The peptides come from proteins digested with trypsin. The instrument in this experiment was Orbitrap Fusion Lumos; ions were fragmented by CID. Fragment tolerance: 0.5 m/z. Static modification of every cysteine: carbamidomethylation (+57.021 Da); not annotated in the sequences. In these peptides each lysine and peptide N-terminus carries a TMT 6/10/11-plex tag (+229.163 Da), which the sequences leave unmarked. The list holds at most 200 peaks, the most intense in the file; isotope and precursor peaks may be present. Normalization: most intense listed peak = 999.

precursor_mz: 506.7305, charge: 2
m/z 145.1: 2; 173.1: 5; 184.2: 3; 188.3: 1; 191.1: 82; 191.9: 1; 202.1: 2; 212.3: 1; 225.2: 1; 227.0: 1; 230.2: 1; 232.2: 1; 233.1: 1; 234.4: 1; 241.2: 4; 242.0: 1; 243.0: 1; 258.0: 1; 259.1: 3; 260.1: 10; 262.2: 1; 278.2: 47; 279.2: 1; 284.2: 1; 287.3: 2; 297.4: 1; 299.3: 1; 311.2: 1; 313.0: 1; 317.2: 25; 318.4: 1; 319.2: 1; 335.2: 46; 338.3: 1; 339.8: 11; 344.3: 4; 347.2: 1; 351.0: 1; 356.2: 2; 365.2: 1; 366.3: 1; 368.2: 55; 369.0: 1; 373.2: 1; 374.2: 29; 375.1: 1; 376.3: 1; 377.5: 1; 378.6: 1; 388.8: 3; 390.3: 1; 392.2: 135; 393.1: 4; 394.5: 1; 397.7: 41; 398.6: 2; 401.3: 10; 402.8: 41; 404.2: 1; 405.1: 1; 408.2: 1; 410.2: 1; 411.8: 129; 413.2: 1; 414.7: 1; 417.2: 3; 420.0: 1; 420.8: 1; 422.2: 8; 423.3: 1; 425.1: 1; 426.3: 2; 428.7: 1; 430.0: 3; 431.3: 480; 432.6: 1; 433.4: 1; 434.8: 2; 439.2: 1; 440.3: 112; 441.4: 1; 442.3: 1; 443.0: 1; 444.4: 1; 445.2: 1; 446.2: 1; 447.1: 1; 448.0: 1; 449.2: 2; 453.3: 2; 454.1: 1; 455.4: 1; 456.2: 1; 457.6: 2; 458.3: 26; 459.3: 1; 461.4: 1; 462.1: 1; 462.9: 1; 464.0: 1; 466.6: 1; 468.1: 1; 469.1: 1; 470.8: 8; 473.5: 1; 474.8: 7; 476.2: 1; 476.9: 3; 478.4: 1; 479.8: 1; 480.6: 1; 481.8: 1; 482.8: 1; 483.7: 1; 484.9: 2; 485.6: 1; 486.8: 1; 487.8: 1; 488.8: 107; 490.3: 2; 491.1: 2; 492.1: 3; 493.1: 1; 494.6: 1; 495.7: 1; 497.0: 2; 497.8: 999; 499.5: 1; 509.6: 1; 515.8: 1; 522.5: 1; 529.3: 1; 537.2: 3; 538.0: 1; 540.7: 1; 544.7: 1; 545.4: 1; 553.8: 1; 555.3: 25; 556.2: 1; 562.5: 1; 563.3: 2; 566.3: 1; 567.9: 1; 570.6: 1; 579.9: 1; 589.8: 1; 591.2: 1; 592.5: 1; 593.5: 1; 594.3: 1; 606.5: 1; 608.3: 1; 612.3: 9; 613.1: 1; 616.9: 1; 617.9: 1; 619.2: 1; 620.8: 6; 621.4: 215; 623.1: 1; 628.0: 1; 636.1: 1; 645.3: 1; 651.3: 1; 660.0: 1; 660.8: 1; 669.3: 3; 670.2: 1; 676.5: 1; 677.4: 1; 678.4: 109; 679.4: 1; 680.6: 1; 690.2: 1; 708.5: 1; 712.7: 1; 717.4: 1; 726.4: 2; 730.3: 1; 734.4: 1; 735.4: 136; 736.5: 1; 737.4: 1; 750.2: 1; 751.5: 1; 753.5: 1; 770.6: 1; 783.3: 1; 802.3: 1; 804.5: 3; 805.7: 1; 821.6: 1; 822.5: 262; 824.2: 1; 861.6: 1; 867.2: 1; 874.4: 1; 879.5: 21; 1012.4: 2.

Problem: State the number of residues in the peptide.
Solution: 10 residues.

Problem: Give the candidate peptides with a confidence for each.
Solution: GGGGYGGSGD, probability 0.99

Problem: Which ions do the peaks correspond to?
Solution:
mz,ion
191.1,y2
278.2,y3
317.2,y4-18
335.2,y4
374.2,y5-18
375.1,y5-18 iso1
392.2,y5
393.1,y5 iso1
440.3,b4-18
441.4,b4-18 iso1
458.3,b4
459.3,b4 iso1
497.8,p-18(2+)
555.3,y6
556.2,y6 iso1
621.4,b5
678.4,b6
679.4,b6 iso1
735.4,b7
736.5,b7 iso1
822.5,b8
879.5,b9

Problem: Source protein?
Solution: Heterogeneous nuclear ribonucleoprotein A1 (HNRNPA1, P09651), residues 233 to 242 (not unique: other genes encoding it, 2).